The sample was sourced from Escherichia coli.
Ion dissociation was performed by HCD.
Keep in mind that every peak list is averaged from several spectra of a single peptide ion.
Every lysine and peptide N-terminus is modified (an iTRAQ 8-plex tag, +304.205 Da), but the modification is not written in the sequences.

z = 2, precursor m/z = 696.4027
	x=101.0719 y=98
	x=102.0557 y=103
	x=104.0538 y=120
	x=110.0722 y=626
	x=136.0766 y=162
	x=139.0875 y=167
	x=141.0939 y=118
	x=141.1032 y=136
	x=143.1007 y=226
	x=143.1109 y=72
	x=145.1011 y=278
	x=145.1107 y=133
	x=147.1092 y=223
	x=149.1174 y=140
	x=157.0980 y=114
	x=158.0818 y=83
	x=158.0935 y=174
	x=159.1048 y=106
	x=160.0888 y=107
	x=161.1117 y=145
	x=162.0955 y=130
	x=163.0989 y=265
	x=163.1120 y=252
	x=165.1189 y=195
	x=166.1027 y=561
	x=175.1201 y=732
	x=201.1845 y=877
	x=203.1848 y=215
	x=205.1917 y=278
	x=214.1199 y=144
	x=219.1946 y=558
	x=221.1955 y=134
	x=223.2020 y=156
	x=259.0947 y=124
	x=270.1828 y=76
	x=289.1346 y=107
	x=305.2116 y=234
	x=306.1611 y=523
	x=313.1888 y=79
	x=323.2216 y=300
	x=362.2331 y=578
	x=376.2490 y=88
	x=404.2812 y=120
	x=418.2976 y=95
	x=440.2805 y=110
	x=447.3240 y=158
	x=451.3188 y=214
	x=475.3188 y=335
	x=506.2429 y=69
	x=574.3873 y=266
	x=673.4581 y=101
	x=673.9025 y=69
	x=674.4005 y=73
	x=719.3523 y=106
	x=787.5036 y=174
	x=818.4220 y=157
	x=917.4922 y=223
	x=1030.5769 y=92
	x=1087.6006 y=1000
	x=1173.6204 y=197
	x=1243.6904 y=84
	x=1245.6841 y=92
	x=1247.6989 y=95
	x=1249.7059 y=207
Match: GIVVNVAEMR
ID confidence: 99%
Elemental formula: C53[13C]7H106N17[15N]O17S
Theoretical neutral mass: 1390.7909 Da
Bonds covered: 8 of 9
Residues the ladder does not order: A7-E8
Peaks accounted for: 102.0557 Imm-E; 104.0538 Imm-M; 158.0935 y1-NH3; 175.1201 y1; 289.1346 y2-NH3; 305.2116 whole tag; 306.1611 y2; 313.1888 int VVN; 362.2331 b1; 447.3240 a2; 475.3188 b2; 506.2429 y4; 574.3873 b3; 673.4581 b4; 719.3523 y6; 787.5036 b5; 818.4220 y7; 917.4922 y8; 1030.5769 y9